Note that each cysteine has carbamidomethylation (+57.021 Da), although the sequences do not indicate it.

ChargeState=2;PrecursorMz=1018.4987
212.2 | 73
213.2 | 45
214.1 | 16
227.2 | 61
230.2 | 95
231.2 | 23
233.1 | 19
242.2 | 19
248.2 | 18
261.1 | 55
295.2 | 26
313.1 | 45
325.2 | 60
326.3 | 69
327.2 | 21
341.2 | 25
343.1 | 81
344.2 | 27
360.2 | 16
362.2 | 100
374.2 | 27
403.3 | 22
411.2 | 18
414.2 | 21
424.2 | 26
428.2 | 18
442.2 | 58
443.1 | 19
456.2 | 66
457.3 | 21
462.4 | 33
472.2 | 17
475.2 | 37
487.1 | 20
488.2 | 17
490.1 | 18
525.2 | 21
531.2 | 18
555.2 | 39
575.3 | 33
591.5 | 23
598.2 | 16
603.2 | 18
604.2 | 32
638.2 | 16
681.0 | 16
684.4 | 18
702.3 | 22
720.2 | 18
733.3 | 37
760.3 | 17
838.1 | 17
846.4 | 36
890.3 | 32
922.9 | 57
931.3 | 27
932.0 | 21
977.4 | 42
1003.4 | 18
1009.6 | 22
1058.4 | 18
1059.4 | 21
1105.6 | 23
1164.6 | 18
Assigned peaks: y3 (362.2); y4 (475.2); b5 (487.1); b6-H2O (598.2); y5 (604.2); y6 (733.3); y7 (846.4); b9 (931.3); y8 (977.4); precursor-H2O 2+ (1009.6); b10 (1059.4); y9 (1105.6)
Putative peptide: SSPNTETLTQMIEEISQK
Reliability: 0.90
Modifications: none | Theoretical neutral mass: 2034.9780 Da | Precursor error: +2.4 ppm | Bond coverage: 8 of 17 | Source protein: UPF0435 protein YfkK (yfkK, O35019) | Location: 2-19 | Order taken from the database: S1-T5, E6-T9, S16-K18

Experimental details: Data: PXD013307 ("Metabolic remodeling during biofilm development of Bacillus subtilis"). Sample source (organism): Bacillus subtilis subsp. subtilis NCIB 3610 = ATCC 6051 = DSM 10. Sample conditions: strain: NCIB 3610; material: pellicle biofilm cells; time: 32 h. Proteolysis: trypsin. The fragments were produced by HCD. Expect fragment mass errors of up to 0.5 m/z.